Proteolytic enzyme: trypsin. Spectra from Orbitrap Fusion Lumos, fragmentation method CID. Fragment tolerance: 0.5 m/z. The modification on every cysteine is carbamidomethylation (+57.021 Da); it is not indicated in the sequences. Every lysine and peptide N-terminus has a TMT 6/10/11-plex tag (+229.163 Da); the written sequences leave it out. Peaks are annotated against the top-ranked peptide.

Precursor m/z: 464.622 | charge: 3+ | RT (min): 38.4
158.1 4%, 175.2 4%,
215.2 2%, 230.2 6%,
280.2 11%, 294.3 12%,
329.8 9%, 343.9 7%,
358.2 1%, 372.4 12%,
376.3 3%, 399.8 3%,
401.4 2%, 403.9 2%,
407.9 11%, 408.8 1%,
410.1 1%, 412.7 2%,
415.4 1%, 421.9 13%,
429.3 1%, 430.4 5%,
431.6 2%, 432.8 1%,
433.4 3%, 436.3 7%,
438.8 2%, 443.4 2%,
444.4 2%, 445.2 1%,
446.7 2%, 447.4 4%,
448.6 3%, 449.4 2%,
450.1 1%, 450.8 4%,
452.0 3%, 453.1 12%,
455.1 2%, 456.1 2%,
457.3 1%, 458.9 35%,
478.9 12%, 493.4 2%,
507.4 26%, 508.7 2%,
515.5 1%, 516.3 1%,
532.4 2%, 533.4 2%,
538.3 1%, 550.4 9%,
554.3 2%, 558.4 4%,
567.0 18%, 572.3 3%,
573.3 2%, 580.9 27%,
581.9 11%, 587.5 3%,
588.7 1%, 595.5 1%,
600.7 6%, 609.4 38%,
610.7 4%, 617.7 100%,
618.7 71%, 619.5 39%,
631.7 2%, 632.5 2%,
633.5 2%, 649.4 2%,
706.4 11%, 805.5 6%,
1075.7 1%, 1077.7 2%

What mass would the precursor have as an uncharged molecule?
1390.844 Da, obtained as 3 × (m/z − 1.00728).

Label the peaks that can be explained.
175.2 = y_1; 436.3 = y_4; 550.4 = y_5; 649.4 = y_6; 706.4 = y_7; 805.5 = y_8; 587.5 = b_1; 294.3 = b_1(2+); 343.9 = b_2(2+); 372.4 = b_3(2+); 421.9 = b_4(2+); 478.9 = b_5(2+); 507.4 = b_6(2+); 580.9 = b_7(2+); 609.4 = b_8(2+); 158.1 = y_1-NH3; 215.2 = y_2-NH3; 533.4 = y_5-NH3; 458.9 = precursor-H2O(3+)

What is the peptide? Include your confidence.
KVGVNGFGR - high, 99%

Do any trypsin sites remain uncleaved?
It contains 1, located after K1.

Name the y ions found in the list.
y1, y4, y5, y6, y7 and y8.

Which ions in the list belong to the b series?
b1, b2, b3, b4, b5, b6, b7 and b8.